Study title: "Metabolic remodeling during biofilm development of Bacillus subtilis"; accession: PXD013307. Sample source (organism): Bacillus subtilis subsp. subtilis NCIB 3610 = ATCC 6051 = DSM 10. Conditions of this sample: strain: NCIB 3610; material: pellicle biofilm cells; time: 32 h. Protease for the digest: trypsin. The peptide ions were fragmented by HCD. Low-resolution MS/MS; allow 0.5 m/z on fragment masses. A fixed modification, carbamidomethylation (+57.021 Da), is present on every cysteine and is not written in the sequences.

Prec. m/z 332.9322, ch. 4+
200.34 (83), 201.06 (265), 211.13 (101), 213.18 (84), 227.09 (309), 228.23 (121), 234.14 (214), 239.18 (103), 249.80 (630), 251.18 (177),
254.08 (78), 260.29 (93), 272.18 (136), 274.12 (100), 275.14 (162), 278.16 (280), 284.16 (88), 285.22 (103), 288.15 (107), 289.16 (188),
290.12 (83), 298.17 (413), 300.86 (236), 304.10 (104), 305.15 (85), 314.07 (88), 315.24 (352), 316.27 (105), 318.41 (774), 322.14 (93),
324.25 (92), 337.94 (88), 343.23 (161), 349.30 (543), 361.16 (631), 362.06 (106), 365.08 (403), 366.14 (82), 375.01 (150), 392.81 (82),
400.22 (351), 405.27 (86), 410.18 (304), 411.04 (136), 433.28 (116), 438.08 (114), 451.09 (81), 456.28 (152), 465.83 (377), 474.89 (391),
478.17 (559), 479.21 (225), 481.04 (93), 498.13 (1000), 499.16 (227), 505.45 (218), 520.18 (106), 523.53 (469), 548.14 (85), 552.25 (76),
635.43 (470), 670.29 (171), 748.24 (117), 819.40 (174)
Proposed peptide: AVLPEALHHGER - almost certain
Error: +0.0 ppm; Bond coverage: 8 of 11; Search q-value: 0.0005; Precursor neutral mass: 1327.700 Da
Interpreted peaks:
200.34 (83) = ?, 201.06 (265) = ?, 211.13 (101) = ?, 213.18 (84) = ?, 227.09 (309) = ?, 228.23 (121) = ?, 234.14 (214) = ?, 239.18 (103) = ?, 249.80 (630) = y4 2+, 251.18 (177) = ?,
254.08 (78) = ?, 260.29 (93) = ?, 272.18 (136) = ?, 274.12 (100) = ?, 275.14 (162) = ?, 278.16 (280) = ?, 284.16 (88) = b3, 285.22 (103) = ?, 288.15 (107) = ?, 289.16 (188) = ?,
290.12 (83) = ?, 298.17 (413) = ?, 300.86 (236) = ?, 304.10 (104) = y2, 305.15 (85) = ?, 314.07 (88) = ?, 315.24 (352) = ?, 316.27 (105) = ?, 318.41 (774) = y5 2+, 322.14 (93) = ?,
324.25 (92) = ?, 337.94 (88) = ?, 343.23 (161) = ?, 349.30 (543) = y9 3+, 361.16 (631) = y3, 362.06 (106) = y3 M+1, 365.08 (403) = ?, 366.14 (82) = ?, 375.01 (150) = y6 2+, 392.81 (82) = ?,
400.22 (351) = ?, 405.27 (86) = ?, 410.18 (304) = y7 2+, 411.04 (136) = ?, 433.28 (116) = ?, 438.08 (114) = ?, 451.09 (81) = ?, 456.28 (152) = ?, 465.83 (377) = ?, 474.89 (391) = y8 2+,
478.17 (559) = ?, 479.21 (225) = ?, 481.04 (93) = ?, 498.13 (1000) = y4, 499.16 (227) = y4 M+1, 505.45 (218) = ?, 520.18 (106) = ?, 523.53 (469) = y9 2+, 548.14 (85) = ?, 552.25 (76) = ?,
635.43 (470) = y5, 670.29 (171) = ?, 748.24 (117) = y6, 819.40 (174) = y7